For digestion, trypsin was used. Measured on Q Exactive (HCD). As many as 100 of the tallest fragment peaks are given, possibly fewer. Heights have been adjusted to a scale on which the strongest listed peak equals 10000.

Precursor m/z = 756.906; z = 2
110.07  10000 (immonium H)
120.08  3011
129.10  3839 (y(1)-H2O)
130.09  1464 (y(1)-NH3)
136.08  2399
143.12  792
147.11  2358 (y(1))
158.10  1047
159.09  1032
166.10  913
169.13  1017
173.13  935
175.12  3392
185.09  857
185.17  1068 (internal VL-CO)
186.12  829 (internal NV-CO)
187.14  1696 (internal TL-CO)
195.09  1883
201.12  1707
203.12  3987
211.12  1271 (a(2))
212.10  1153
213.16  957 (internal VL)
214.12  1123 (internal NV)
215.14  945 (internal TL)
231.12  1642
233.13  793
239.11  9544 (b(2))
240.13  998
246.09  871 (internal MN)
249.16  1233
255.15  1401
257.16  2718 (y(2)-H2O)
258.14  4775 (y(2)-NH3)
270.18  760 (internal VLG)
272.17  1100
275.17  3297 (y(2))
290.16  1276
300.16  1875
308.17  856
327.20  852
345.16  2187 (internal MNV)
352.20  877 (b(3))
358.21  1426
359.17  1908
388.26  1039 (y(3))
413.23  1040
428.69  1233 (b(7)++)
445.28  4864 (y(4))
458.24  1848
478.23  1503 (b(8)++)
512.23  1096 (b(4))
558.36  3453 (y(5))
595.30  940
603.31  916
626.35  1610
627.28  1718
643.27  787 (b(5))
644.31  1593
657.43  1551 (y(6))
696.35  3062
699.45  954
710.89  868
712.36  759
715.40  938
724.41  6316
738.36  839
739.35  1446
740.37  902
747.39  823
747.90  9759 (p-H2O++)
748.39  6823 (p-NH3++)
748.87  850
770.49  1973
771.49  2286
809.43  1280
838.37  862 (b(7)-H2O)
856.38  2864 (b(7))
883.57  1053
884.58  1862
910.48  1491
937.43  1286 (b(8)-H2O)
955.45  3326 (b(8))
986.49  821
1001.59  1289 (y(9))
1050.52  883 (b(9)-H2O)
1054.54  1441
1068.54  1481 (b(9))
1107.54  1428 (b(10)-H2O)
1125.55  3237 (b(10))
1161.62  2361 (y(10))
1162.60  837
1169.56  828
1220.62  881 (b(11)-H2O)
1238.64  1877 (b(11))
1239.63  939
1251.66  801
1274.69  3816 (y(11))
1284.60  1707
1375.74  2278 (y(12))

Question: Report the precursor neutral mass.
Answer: 1511.797 Da; that is (m/z − 1.00728) times 2.

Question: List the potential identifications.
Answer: HTLC(cam)MNVVLGIQK, 99%

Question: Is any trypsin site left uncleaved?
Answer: Zero missed sites.

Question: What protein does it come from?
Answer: Uncharacterized protein (PSYICH_LOCUS9930, A0A9P0CXQ2), residues 61 to 73.

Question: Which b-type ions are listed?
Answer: b2, b3, b4, b5, b7, b8, b9, b10 and b11.